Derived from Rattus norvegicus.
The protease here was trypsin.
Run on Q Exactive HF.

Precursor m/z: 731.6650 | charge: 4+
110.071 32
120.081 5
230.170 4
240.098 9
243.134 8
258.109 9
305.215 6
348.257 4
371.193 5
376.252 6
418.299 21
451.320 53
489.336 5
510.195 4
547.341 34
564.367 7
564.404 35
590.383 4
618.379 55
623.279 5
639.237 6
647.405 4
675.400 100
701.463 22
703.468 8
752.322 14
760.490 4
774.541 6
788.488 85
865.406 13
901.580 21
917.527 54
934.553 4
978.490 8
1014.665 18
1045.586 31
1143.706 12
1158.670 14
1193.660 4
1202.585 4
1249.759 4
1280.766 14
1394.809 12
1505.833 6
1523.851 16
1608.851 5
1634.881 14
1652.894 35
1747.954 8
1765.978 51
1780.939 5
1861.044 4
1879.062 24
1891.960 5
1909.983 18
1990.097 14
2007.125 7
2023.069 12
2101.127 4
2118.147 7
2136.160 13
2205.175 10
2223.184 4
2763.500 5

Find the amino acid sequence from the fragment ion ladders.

The precursor, m/z 731.6650 with charge state 4+, has neutral mass 2922.631 Da.

y series (read from the C-terminus; start 19.018, water plus a proton):
y1 451.320: +432.302 = K(+304.21)
y2 564.404: +113.084 = L/I
y3 701.463: +137.059 = H
y5 901.580: +200.117 = tentatively L/I + S, or T + V, order unknown
y6 1014.665: +113.085 = L/I
y7 1143.706: +129.041 = E
y8 1280.766: +137.060 = H
y9 1394.809: +114.043 = N
y10 1523.851: +129.042 = E
y11 1652.894: +129.043 = E
y12 1765.978: +113.084 = L/I
y13 1879.062: +113.084 = L/I
y14 2007.125: +128.063 = Q
Subtract the last y ion from the whole peptide (MH+): 916.51 = a gap, not read here

Stepping through the b ions from the N-terminus, beginning from a proton (1.007):
b1 418.299: +417.292 = L/I with the terminal +304.21
b2 547.341: +129.042 = E
b3 675.400: +128.059 = Q
b4 788.488: +113.088 = L/I
b5 917.527: +129.039 = E
b6 1045.586: +128.059 = Q
b7 1158.670: +113.084 = L/I
b? 1780.939: +622.269 = a gap, not read here
b? 1909.983: +129.044 = E
b? 2023.069: +113.086 = L/I
b? 2136.160: +113.091 = L/I
b? 2223.184: +87.024 = S
MH+ minus water minus the last b ion: 682.44 = a gap, not read here

The match is the peptide (tmtpro)-IEQLEQLLEENHEIISHIK(tmtpro). Its calculated mass is 2922.631 Da. These steps cannot tell L from I.

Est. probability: 99%
Ion assignments:
m/z 675.40: b3
m/z 788.49: b4
m/z 917.53: b5
m/z 451.32: y1
m/z 1765.98: y12
m/z 1652.89: y11
m/z 564.40: y2
m/z 547.34: b2
m/z 110.07: imm H
m/z 1045.59: b6
m/z 1879.06: y13
m/z 701.46: y3
m/z 901.58: y5
m/z 418.30: b1
m/z 1909.98: b13
m/z 1014.67: y6
m/z 1523.85: y10
m/z 1990.10: y14-NH3
m/z 1158.67: b7
m/z 1634.88: y11-H2O
m/z 1280.77: y8
m/z 2136.16: b15
m/z 1143.71: y7
m/z 2023.07: b14
m/z 1394.81: y9
m/z 2205.18: b16-H2O
m/z 240.10: internal EQ-H2O
m/z 258.11: internal EQ
m/z 243.13: internal LE
m/z 1747.95: y12-H2O
m/z 2007.13: y14
m/z 2118.15: b15-H2O
m/z 305.22: tag ion
m/z 1505.83: y10-H2O
m/z 371.19: internal EQL
m/z 1891.96: b13-H2O
m/z 1780.94: b12
m/z 1861.04: y13-H2O
m/z 760.49: a4
m/z 2223.18: b16
m/z 647.41: a3
m/z 510.20: internal EENH